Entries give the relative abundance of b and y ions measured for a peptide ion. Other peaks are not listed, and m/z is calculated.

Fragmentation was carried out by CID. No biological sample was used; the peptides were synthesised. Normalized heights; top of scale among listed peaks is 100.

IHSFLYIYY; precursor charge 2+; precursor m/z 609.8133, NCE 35
182.081:10.1 = y1;
243.129:0.7 = b4^2;
251.150:0.6 = b2;
338.182:0.6 = b3;
345.145:66.0 = y2;
381.203:0.5 = b6^2;
437.745:7.1 = b7^2;
458.229:10.2 = y3;
485.251:0.6 = b4;
519.276:46.0 = b8^2;
598.335:9.7 = b5;
621.292:3.9 = y4;
734.376:0.6 = y5;
761.398:18.3 = b6;
874.482:100.0 = b7;
881.444:0.4 = y6;
968.476:0.5 = y7;
1037.546:43.0 = b8;
1105.535:0.2 = y8

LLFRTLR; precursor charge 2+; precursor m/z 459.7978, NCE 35
175.119:77.4 = y1;
227.175:33.1 = b2;
273.180:5.7 = y4^2;
288.203:12.2 = y2;
316.200:2.6 = b5^2;
346.714:36.3 = y5^2;
374.244:6.9 = b3;
389.251:44.7 = y3;
403.256:31.3 = y6^2;
530.345:19.6 = b4;
545.352:9.1 = y4;
631.393:27.6 = b5;
692.420:22.7 = y5;
744.477:100.0 = b6;
805.504:2.6 = y6

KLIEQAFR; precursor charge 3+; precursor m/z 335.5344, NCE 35
161.597:3.8 = y2^2;
175.119:11.9 = y1;
178.139:0.5 = b3^2;
197.116:14.0 = y3^2;
242.186:18.8 = b2;
242.660:18.8 = b4^2;
261.145:20.7 = y4^2;
306.689:84.6 = b5^2;
322.187:73.8 = y2;
325.666:15.4 = y5^2;
342.208:17.7 = b6^2;
355.270:35.5 = b3;
382.208:11.8 = y6^2;
393.224:100.0 = y3;
415.742:2.1 = b7^2;
438.751:4.2 = y7^2;
484.313:33.4 = b4;
521.283:8.6 = y4;
612.372:19.1 = b5;
650.326:0.2 = y5;
683.409:1.0 = b6

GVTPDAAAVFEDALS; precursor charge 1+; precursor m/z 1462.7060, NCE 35
534.241:0.7 = y5;
541.262:0.9 = b6;
612.299:2.1 = b7;
681.309:2.7 = y6;
683.336:3.2 = b8;
780.377:3.0 = y7;
782.404:13.6 = b9;
851.415:3.4 = y8;
922.452:0.7 = y9;
929.473:6.6 = b10;
993.489:1.7 = y10;
1058.515:8.8 = b11;
1108.516:0.4 = y11;
1173.542:12.8 = b12;
1205.568:26.7 = y12;
1244.579:38.7 = b13;
1306.616:13.1 = y13;
1357.663:100.0 = b14;
1405.685:2.6 = y14

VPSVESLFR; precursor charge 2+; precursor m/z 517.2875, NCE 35
175.119:0.9 = y1;
197.128:4.3 = b2;
284.160:2.6 = b3;
322.187:2.3 = y2;
326.177:0.2 = y5^2;
375.711:0.1 = y6^2;
383.229:2.1 = b4;
419.227:0.7 = y7^2;
435.271:1.5 = y3;
467.753:100.0 = y8^2;
512.271:0.1 = b5;
522.303:4.5 = y4;
599.304:0.3 = b6;
651.346:16.9 = y5;
712.388:0.5 = b7;
750.414:5.8 = y6;
837.446:22.7 = y7;
859.456:0.4 = b8;
934.499:4.1 = y8

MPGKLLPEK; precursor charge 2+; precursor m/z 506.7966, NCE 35
147.113:2.6 = y1;
207.612:0.1 = b4^2;
229.101:3.7 = b2;
264.154:0.2 = b5^2;
276.155:2.8 = y2;
286.122:3.9 = b3;
300.192:0.1 = y5^2;
364.239:2.5 = y6^2;
369.223:0.8 = b7^2;
373.208:30.5 = y3;
392.750:21.9 = y7^2;
414.217:8.4 = b4;
433.744:6.4 = b8^2;
441.276:100.0 = y8^2;
486.292:10.8 = y4;
527.301:5.2 = b5;
599.376:20.0 = y5;
640.385:33.6 = b6;
727.471:4.5 = y6;
737.438:3.7 = b7;
784.493:26.9 = y7;
866.480:19.6 = b8;
881.545:41.7 = y8

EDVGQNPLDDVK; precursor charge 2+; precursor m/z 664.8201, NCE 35
245.077:7.5 = b2;
246.181:7.2 = y2;
343.690:0.6 = y6^2;
344.145:8.4 = b3;
361.208:15.7 = y3;
401.167:2.0 = b4;
464.740:3.9 = y8^2;
476.235:26.2 = y4;
493.251:21.0 = y9^2;
529.225:12.9 = b5;
542.785:47.1 = y10^2;
589.319:2.0 = y5;
643.268:13.9 = b6;
686.372:100.0 = y6;
740.321:1.8 = b7;
800.415:96.3 = y7;
853.405:4.3 = b8;
928.473:10.7 = y8;
968.432:13.4 = b9;
985.495:58.9 = y9;
1083.459:12.2 = b10;
1084.563:10.1 = y10;
1182.527:13.3 = b11;
1199.590:0.3 = y11

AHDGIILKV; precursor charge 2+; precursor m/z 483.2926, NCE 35
191.079:0.5 = b4^2;
209.103:40.0 = b2;
246.181:22.0 = y2;
247.622:2.0 = b5^2;
293.220:0.1 = y5^2;
304.164:0.2 = b6^2;
324.130:14.5 = b3;
359.265:11.3 = y3;
360.706:2.3 = b7^2;
379.245:0.2 = y7^2;
381.152:2.1 = b4;
424.753:10.3 = b8^2;
447.774:38.5 = y8^2;
472.349:8.6 = y4;
494.236:13.9 = b5;
585.433:1.4 = y5;
607.320:39.3 = b6;
642.455:20.3 = y6;
720.404:100.0 = b7;
757.482:60.0 = y7;
848.499:5.8 = b8;
894.541:0.3 = y8

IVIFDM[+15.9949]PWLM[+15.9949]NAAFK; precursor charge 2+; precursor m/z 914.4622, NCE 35
294.181:3.6 = y2;
326.244:3.8 = b3;
365.218:6.1 = y3;
436.255:3.8 = y4;
473.312:4.1 = b4;
498.752:0.1 = y8^2;
547.279:1.2 = y9^2;
550.298:10.5 = y5;
588.339:11.5 = b5;
620.796:3.8 = y10^2;
678.310:3.4 = y11^2;
697.334:19.8 = y6;
735.375:31.4 = b6;
751.844:39.0 = y12^2;
808.386:79.4 = y13^2;
810.418:15.0 = y7;
832.427:1.5 = b7;
857.920:3.1 = y14^2;
996.497:6.1 = y8;
1018.507:7.2 = b8;
1093.550:100.0 = y9;
1131.591:10.3 = b9;
1240.585:26.9 = y10;
1278.626:7.0 = b10;
1355.612:23.7 = y11;
1392.669:2.8 = b11;
1463.706:7.0 = b12;
1502.681:14.0 = y12;
1534.743:8.4 = b13;
1615.765:3.3 = y13;
1681.812:5.0 = b14

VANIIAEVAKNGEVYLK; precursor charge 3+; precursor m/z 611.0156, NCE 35
171.113:0.1 = b2;
212.134:0.2 = y3^2;
260.197:0.8 = y2;
285.156:7.1 = b3;
326.189:0.5 = y5^2;
398.240:9.8 = b4;
423.260:1.2 = y3;
475.769:1.8 = y8^2;
505.306:1.4 = b10^2;
511.287:6.6 = y9^2;
511.324:6.6 = b5;
522.329:2.8 = y4;
560.822:3.3 = y10^2;
562.327:1.4 = b11^2;
582.361:4.4 = b6;
625.343:4.5 = y11^2;
651.371:1.9 = y5;
655.359:1.5 = b13^2;
660.862:25.1 = y12^2;
704.893:5.7 = b14^2;
708.393:2.0 = y6;
711.404:1.0 = b7;
717.404:65.6 = y13^2;
773.946:21.2 = y14^2;
786.425:3.3 = b15^2;
810.472:1.7 = b8;
822.436:12.0 = y7;
830.967:100.0 = y15^2;
842.967:5.0 = b16^2;
866.486:21.2 = y16^2;
881.509:2.4 = b9;
950.531:0.1 = y8;
1009.604:0.5 = b10;
1021.568:0.2 = y9;
1120.636:0.1 = y10;
1123.647:0.1 = b11;
1180.668:0.1 = b12;
1309.711:0.1 = b13